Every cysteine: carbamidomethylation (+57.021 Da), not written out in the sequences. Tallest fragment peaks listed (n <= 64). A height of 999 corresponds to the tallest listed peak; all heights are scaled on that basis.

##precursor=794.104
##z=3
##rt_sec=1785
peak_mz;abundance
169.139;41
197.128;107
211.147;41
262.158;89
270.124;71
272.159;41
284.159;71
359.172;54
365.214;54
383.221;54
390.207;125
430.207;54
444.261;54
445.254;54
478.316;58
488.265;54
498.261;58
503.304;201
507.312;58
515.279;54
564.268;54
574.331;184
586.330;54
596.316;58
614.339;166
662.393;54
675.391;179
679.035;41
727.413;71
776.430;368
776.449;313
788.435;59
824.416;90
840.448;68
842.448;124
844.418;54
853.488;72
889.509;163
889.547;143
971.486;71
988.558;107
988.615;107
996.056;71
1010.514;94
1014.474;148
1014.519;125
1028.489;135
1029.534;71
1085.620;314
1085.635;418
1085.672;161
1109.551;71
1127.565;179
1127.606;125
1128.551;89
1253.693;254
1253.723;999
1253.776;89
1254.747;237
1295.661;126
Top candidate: WTAIAAIDEGVPAPVLTTALQSR
Reliability: near certain, 99%
Formula: C107H174N28O33 | Theoretical neutral mass: 2379.2798 Da | Intensity explained: 52% | Backbone bonds with an ion: 13 of 22 | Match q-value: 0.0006 | Precursor neutral mass: 2379.290 Da
What each peak is: 197.128 -> VP internal, 270.124 -> b2-H2O, 359.172 -> b3, 390.207 -> y3, 445.254 -> y8(2+), 574.331 -> y5, 596.316 -> b6-H2O, 614.339 -> b6, 675.391 -> y6, 727.413 -> b7, 776.430 -> y7, 788.435 -> p-NH3(3+), 824.416 -> b8-H2O, 842.448 -> b8, 889.509 -> y8, 971.486 -> b9, 1010.514 -> b10-H2O, 1028.489 -> b10, 1085.635 -> y10, 1109.551 -> b11-H2O, 1127.565 -> b11, 1253.723 -> y12, 1295.661 -> b13

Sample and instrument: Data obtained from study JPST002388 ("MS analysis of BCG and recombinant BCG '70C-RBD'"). Recorded for this sample: organism: Mycobacterium bovis BCG; medium: Sauton medium; extract: SDS-PAGE gel band, in-gel trypsin digest. Peptides were generated by digestion with trypsin. Instrument | TripleTOF 5600.